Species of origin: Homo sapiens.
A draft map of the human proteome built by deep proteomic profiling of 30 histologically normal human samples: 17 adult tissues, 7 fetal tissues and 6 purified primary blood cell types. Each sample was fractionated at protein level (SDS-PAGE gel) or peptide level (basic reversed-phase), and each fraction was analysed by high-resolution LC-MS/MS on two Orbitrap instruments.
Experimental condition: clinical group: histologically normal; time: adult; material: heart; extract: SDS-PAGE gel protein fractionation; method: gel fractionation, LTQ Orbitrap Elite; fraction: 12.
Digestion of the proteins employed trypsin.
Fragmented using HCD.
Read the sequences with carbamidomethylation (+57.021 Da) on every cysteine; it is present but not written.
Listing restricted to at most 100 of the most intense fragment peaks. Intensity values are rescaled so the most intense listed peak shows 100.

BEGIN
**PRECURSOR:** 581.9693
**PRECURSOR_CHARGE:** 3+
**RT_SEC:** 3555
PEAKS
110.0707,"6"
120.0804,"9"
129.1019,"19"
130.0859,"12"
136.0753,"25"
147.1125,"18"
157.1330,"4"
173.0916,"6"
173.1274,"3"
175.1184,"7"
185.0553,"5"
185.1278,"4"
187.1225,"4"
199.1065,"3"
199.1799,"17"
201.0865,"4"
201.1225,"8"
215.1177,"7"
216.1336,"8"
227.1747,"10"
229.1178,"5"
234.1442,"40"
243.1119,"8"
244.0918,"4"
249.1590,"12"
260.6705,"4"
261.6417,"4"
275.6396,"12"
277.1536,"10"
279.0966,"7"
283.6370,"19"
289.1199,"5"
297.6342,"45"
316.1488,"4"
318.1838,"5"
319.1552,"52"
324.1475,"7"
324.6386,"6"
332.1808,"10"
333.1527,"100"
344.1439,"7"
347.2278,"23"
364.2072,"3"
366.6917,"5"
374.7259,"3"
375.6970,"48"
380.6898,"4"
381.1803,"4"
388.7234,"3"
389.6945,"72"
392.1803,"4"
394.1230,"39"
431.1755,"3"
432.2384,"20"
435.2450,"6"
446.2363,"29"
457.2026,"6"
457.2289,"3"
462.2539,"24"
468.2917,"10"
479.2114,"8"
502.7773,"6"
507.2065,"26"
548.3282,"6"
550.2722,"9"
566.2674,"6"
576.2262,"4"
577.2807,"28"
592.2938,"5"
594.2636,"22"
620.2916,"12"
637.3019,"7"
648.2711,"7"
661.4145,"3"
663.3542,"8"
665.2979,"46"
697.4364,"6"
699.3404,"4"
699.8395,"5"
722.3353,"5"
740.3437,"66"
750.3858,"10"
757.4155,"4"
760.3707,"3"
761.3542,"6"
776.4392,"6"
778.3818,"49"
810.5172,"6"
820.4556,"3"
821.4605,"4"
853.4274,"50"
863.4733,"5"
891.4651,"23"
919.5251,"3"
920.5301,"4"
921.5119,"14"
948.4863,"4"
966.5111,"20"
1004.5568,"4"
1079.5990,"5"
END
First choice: [Acetyl]-DNGKHALIIYDDLSK
Confidence in the match: 99%
Alternative assignments: nothing close
Modified residues: acetylation on the N-terminus; Elemental formula: C77H122N20O26; Mass error: +1.2 ppm; Backbone bonds with an ion: 11 of 14; Taxon: Homo sapiens; Order not shown by the fragments: D1-K4
What each peak is: 147.1125 -> y1, 234.1442 -> y2, 347.2278 -> y3, 462.2539 -> y4, 577.2807 -> y5, 740.3437 -> y6, 853.4274 -> y7, 966.5111 -> y8, 1079.5990 -> y9, 457.2026 -> b4, 594.2636 -> b5, 297.6342 -> b5(2+), 665.2979 -> b6, 333.1527 -> b6(2+), 778.3818 -> b7, 389.6945 -> b7(2+), 891.4651 -> b8, 446.2363 -> b8(2+), 1004.5568 -> b9, 502.7773 -> b9(2+), 699.3404 -> b12(2+), 129.1019 -> y1-H2O, 130.0859 -> y1-NH3, 216.1336 -> y2-H2O, 722.3353 -> y6-H2O, 289.1199 -> b5-NH3(2+), 648.2711 -> b6-NH3, 324.1475 -> b6-H2O(2+), 324.6386 -> b6-NH3(2+), 760.3707 -> b7-H2O, 761.3542 -> b7-NH3, 380.6898 -> b7-H2O(2+), 381.1803 -> b7-NH3(2+), 244.0918 -> a2, 566.2674 -> a5, 637.3019 -> a6, 750.3858 -> a7, 863.4733 -> a8, 157.1330 -> internal AL-CO, 173.1274 -> internal LS-CO, 185.1278 -> internal AL, 199.1799 -> internal LI-CO, 201.1225 -> internal LS, 227.1747 -> internal LI, 229.1178 -> internal DL, 249.1590 -> internal IY-CO, 277.1536 -> internal IY, 279.0966 -> internal YD, 316.1488 -> internal DLS, 344.1439 -> internal DDL, 392.1803 -> internal IYD, 394.1230 -> internal YDD, 431.1755 -> internal DDLS, 507.2065 -> internal IYDD, 110.0707 -> imm H, 136.0753 -> imm Y, 699.8395 -> b12(2+)+i